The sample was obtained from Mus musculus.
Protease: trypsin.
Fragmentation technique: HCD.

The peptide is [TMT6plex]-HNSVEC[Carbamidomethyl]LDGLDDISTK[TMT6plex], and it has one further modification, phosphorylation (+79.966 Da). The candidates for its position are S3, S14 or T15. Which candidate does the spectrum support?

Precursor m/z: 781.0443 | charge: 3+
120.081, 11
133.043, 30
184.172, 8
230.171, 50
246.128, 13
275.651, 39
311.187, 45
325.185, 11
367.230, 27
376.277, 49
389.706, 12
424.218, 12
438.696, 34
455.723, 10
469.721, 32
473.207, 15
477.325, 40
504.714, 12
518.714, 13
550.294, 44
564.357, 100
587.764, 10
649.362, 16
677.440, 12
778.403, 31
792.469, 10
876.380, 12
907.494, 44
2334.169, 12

The modified site is S3, giving [TMT6plex]-HNS[Phospho]VEC[Carbamidomethyl]LDGLDDISTK[TMT6plex]. Modification at S3 explains b5++ at 438.696, y3 at 564.357 and y6 at 907.494; modification at S14 does not. Placement on S3 fits y2 at 477.325, y3 at 564.357 and y6 at 907.494; placement on T15 does not.

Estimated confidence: almost certain, 99%
What each peak is:
mz,ion
564.357,y3
230.171,intact tag
376.277,y1
907.494,y6
550.294,b3-H3PO4
477.325,y2
275.651,b3-H3PO4++
438.696,b5++
469.721,b6-H3PO4++
778.403,b5-H3PO4
133.043,C(cam) immonium
367.230,b1
649.362,b4-H3PO4
518.714,b6++
389.706,b5-H3PO4++
677.440,y4
876.380,b5
325.185,b4-H3PO4++
792.469,y5